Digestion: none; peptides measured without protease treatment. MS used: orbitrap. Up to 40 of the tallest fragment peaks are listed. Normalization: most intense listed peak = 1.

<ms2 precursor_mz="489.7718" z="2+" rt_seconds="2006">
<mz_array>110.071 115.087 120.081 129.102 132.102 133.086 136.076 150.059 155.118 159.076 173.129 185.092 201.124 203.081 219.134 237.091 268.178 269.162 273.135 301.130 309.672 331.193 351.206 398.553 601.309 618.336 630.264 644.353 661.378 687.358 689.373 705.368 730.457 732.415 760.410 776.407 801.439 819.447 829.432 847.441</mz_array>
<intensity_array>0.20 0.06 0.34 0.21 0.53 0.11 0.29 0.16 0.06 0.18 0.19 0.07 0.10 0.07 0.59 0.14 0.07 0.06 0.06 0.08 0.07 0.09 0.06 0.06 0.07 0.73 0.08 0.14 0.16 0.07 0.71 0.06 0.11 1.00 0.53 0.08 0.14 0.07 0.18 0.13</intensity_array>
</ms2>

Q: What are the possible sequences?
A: KRFADAASL (99%)

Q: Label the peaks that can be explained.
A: 120.081 immonium F | 132.102 y1 | 159.076 int AS | 201.124 y2-H2O | 219.134 y2 | 268.178 b2-NH3 | 309.672 b5++ | 601.309 b5-NH3 | 618.336 b5 | 661.378 a6 | 689.373 b6 | 732.415 a7 | 760.410 b7 | 819.447 a8 | 829.432 b8-H2O | 847.441 b8